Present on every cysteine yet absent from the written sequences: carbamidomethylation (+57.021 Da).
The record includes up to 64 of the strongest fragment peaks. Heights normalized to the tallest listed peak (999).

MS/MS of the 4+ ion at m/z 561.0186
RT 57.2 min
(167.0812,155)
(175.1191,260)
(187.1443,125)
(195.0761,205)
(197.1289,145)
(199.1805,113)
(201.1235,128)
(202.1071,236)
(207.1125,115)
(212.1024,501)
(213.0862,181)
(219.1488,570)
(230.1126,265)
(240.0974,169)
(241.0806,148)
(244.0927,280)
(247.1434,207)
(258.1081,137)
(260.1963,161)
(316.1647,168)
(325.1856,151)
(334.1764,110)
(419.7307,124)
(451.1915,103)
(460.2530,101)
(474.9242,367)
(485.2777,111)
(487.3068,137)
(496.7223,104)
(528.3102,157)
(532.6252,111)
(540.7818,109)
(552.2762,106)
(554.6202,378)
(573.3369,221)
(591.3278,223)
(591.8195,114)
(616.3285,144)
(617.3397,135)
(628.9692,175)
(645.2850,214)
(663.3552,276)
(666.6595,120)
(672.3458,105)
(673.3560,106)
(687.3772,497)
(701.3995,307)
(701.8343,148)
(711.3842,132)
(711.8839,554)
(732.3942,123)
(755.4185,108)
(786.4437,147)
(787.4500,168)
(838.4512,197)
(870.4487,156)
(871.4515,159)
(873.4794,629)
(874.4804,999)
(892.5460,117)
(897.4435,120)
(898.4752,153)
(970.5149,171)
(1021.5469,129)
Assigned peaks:
175.12 → y1
460.25 → y4
573.34 → y5
701.40 → y6
838.45 → y7
419.73 → y7^2
591.33 → y10^2
628.97 → y15^3
666.66 → y16^3
244.09 → b2
732.39 → y12-H2O^2
Sequence: DQIDCQHYPVFHQLEGVR [90%]
Calculated monoisotopic mass: 2240.0433 Da | Precursor mass error: +0.9 ppm | Intensity explained: 16% | Backbone bonds with an ion: 8 of 17 | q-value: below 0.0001 | Protein: Phenylalanine--tRNA ligase, mitochondrial (Fars2, Q99M01) | Taxon: Mus musculus | Neutral mass: 2240.045 Da | Order not shown by the fragments: D1-Q2, D4-Y8, P9-F11, E15-V17
Probable co-eluting peptide: VFSVAELQAR, 2+, precursor 560.31. Ions: b2 247.14, b3 334.18, y6 687.38, y7 786.44, y8 873.48

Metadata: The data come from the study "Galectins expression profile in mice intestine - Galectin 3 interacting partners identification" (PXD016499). Taxonomy: Mus musculus. Conditions of this sample: strain: C57BL/6; material: jejunum enterocytes. The proteins were cleaved with trypsin. The peptide ions were fragmented by HCD.